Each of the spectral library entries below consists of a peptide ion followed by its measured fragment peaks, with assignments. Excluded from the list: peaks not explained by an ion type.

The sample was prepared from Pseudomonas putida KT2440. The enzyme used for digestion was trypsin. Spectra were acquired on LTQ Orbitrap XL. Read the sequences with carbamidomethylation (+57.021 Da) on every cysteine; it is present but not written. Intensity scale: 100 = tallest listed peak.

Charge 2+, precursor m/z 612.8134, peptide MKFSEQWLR
86.097; I=13 "immonium L/I"
104.053; I=16 "immonium M"
175.118; I=13 "y1"
260.142; I=20 "b2"
407.209; I=8 "b3"
547.292; I=15 "y8(2+)"
602.338; I=2 "y4"
731.386; I=5 "y5"
818.414; I=36 "y6"
965.482; I=100 "y7"
Estimated probability: 0.99